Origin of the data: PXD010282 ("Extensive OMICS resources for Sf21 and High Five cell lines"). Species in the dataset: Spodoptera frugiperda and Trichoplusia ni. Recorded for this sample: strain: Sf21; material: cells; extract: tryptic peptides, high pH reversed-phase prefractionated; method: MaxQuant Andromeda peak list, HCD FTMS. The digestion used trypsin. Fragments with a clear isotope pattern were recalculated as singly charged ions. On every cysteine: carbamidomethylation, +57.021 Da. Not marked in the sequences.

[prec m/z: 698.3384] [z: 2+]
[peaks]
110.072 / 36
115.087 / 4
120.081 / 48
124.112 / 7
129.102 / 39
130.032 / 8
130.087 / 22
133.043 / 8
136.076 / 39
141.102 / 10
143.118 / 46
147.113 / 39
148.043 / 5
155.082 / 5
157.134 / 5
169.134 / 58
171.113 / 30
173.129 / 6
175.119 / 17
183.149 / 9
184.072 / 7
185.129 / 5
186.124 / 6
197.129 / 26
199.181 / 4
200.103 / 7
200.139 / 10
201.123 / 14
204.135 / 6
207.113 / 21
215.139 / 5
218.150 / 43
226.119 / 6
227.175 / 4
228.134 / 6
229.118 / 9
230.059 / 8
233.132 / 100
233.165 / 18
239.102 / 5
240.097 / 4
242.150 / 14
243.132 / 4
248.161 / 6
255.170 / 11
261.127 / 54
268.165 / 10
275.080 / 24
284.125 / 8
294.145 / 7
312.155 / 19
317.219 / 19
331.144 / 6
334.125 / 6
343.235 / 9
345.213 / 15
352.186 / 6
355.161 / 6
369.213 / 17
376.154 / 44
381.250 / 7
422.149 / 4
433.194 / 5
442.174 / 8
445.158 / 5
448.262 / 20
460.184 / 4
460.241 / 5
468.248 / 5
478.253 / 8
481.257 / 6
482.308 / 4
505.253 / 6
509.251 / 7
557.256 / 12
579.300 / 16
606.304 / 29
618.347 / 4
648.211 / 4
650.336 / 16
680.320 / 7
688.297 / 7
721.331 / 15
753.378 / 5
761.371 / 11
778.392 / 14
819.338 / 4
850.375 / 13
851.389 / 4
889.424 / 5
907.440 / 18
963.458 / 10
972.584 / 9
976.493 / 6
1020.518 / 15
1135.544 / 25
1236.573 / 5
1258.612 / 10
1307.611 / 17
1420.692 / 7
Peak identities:
ion	m/z
y1	147.11
y2	218.15
y3	317.22
y4	448.26
y5	579.30
y6	650.34
y7	778.39
y8	907.44
y9	1020.52
y10	1135.54
b2	261.13
b3	376.15
y1-H2O	129.10
y1-NH3	130.09
y2-H2O	200.14
y2-NH3	201.12
y7-NH3	761.37
y8-H2O	889.42
b2-CH4SO	197.13
b3-CH4SO	312.16
b7-CH4SO	753.38
a2	233.13
int(QAM)	331.14
int(AMM)	334.13
int(AMMV)	433.19
int(EQAM)	460.18
Candidate: M(+15.99)LDLEQAMMVAK - 0.99
Modified residues: oxidation on M1
Elemental formula: C58H102N14O19S3
Precursor mass error: +1.1 ppm
Explained intensity: 42%
Measured neutral mass: 1394.662 Da
Order taken from the database: M1-L2